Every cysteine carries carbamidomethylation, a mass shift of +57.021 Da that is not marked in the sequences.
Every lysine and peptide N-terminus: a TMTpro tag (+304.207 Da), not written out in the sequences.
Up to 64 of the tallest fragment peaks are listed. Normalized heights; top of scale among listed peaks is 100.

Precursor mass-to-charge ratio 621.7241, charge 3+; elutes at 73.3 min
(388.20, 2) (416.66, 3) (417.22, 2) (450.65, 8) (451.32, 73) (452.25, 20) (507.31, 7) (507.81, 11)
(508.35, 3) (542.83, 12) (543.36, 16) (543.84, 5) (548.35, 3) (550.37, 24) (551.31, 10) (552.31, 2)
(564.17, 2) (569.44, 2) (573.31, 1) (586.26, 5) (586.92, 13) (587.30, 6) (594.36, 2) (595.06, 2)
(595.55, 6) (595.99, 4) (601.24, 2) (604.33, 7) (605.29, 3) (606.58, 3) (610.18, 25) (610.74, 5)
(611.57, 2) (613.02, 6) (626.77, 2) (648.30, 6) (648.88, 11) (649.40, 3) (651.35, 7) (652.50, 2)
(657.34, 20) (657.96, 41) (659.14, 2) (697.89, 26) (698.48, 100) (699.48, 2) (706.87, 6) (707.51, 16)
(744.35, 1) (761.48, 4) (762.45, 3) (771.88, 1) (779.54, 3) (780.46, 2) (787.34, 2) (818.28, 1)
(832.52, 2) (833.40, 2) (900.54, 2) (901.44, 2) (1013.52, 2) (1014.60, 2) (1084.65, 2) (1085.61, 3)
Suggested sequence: GQPTVILAQTVK
Confidence: confident
Mods: only the fixed ones
Chemical formula: C72[13C]14H149N17[15N]4O23
Monoisotopic mass: 1862.1486 Da
Precursor error: +1.0 ppm
Matched intensity: 44%
Backbone bonds with an ion: 8 of 11
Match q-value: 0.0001
Order taken from the database: G1-P3, T4-V5
Explained peaks:
- 451.32: y1
- 697.89: b11-H2O^2
- 550.37: y2
- 657.34: b10^2
- 452.25: y1 13C
- 542.83: b8^2
- 648.88: b10-H2O^2 or b10-NH3^2
- 507.81: b7^2
- 551.31: y2 13C
- 450.65: b6^2
- 651.35: y3
- 587.30: b3
- 706.87: b11^2
- 761.48: y4-H2O
- 779.54: y4
- 787.34: b5
- 652.50: y3 13C
- 1013.52: b7
- 900.54: b6
- 780.46: y4 13C
- 1084.65: b8

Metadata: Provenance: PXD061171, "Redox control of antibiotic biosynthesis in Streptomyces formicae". The analysed material came from Streptomyces formicae. Peptides were generated by digestion with trypsin. These are CID spectra acquired on Orbitrap Eclipse. Expect fragment mass errors of up to 0.5 m/z.